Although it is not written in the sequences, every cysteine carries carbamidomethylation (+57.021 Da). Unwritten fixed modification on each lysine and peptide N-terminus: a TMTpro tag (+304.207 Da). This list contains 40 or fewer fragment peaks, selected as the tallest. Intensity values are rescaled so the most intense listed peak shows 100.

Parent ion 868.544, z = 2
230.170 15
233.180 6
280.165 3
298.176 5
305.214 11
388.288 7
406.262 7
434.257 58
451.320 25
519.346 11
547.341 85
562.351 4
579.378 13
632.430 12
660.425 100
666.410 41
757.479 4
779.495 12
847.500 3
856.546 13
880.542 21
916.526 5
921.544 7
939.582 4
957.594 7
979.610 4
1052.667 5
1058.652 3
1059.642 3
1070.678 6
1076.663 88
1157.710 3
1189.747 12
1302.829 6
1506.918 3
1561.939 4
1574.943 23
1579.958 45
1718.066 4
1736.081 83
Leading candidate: EIIPVTISQK [0.99]
Monoisotopic mass: 1735.0741 Da
Matched intensity: 84%
Backbone bonds with an ion: 9 of 9
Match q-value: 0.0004
Source protein: acetyl-CoA C-acetyltransferase (ACAT1, A0A9F2R6Q9)
Organism: Python bivittatus
Order not fixed by the main ion series: none
Identified fragments: 660.425 -> b3; 1076.663 -> y7; 547.341 -> b2; 1736.081 -> p; 434.257 -> b1; 666.410 -> y3; 451.320 -> y1; 880.542 -> y5; 579.378 -> y2; 856.546 -> b5; 632.430 -> a3; 1189.747 -> y8; 779.495 -> y4; 519.346 -> a2; 305.214 -> tag ion; 957.594 -> b6; 406.262 -> a1; 1070.678 -> b7; 1302.829 -> y9; 1052.667 -> b7-H2O; 298.176 -> int(PVT); 939.582 -> b6-H2O; 757.479 -> b4; 562.351 -> y2-NH3; 979.610 -> y6; 1058.652 -> y7-H2O; 280.165 -> int(PVT-H2O); 1059.642 -> y7-NH3; 1157.710 -> b8

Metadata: The sample was sourced from Python bivittatus. Sample conditions: material: heart ventricle tissue; mixed: pooled feeding timepoints (TMT multiplex). Digestion protease: trypsin. Which instrument? Q Exactive HF-X. Fragment peaks have been charge-reduced to 1+ wherever their charge could be determined.